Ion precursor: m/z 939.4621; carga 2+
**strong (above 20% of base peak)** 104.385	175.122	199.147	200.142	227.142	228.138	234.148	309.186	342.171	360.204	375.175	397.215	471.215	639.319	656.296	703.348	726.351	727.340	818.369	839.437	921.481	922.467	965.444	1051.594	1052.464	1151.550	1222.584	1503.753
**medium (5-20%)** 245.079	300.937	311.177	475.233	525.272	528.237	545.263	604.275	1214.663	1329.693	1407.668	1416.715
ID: NLM(+15.99)SSDYLVLSNQYSK
P(correct): 0.99
Close rivals: nothing close
Formula: C81H128N20O29S | Precursor error: +11.7 ppm | Bond coverage: 12 of 15 | Organism: Brochothrix thermosphacta
Matched peaks: 200.142 a2; 228.138 b2; 234.148 y2; 311.177 b3-CH4SO; 375.175 b3; 397.215 y3; 525.272 y4; 639.319 y5; 726.351 y6; 839.437 y7; 921.481 y8-NH3; 1051.594 y9; 1214.663 y10; 1222.584 b11-NH3; 1329.693 y11; 1416.715 y12; 1503.753 y13

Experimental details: The sample: material: bacterial cells; medium: meat simulation medium; time: exponential growth phase. Protein cleavage by trypsin. Instrument: Q Exactive HF-X, HCD.